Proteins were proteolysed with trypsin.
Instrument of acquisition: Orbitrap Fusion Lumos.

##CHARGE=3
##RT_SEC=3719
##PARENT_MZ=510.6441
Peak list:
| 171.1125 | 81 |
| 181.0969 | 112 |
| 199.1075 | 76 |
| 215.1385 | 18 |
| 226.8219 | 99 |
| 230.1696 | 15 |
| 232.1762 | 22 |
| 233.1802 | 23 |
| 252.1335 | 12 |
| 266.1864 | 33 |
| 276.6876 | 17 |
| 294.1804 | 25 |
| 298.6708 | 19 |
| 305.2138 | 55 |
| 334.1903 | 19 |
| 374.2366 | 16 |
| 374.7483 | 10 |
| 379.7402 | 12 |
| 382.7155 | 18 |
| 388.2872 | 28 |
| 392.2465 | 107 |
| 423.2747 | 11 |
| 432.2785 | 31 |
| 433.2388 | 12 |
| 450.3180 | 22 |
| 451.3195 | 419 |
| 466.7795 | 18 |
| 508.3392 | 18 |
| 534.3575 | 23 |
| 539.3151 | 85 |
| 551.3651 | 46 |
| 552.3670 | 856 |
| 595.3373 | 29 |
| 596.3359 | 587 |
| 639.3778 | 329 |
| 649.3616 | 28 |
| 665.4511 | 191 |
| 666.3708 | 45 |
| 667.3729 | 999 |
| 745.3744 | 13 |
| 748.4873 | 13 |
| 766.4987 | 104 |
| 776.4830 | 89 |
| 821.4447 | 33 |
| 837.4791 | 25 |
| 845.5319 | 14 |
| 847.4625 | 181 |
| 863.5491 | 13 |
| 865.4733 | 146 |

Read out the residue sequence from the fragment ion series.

The precursor ion (m/z 510.6441, charge 3+) has a neutral mass of 1528.910 Da.

Reading from the C-terminal end, the y series starts at water plus a proton (19.018):
y1 451.3195: +432.3017 = K(+304.21)
y2 552.3670: +101.0475 = T
y3 665.4511: +113.0841 = L/I
y4 766.4987: +101.0476 = T
y5 863.5491: +97.0504 = P
Subtract the last y ion from the whole peptide (MH+): 666.37 = a gap that this step does not resolve

b-ion ladder, read starting at the N-terminus, from a single proton (1.007):
b1 392.2465: +391.2392 = S with the terminal +304.21
b2 539.3151: +147.0686 = F
b3 596.3359: +57.0208 = G
b4 667.3729: +71.0370 = A
b6 865.4733: +198.1004 = a gap consistent with P + T
Difference between MH+ less water and the last b ion: 646.43 = a gap that this step does not resolve

Matched peptide: [TMTpro]-SFGAPTITK[TMTpro]. Calculated mass: 1528.911 Da. The ladders do not distinguish L from I.

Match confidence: confident
Fragment annotation: {"internal-PT-CO": 171.1125, "internal-PT-H2O": 181.0969, "internal-PT": 199.1075, "internal-TI": 215.1385, "y2++": 276.6876, "intact tag": 305.2138, "y4-H2O++": 374.7483, "b1": 392.2465, "y5-H2O++": 423.2747, "y5++": 432.2785, "y1": 451.3195, "y2-H2O": 534.3575, "b2": 539.3151, "y2": 552.3670, "b3": 596.3359, "a4": 639.3778, "b4-H2O": 649.3616, "y3": 665.4511, "b4": 667.3729, "y4-H2O": 748.4873, "y4": 766.4987, "a6": 837.4791, "b6-H2O": 847.4625, "y5": 863.5491, "b6": 865.4733}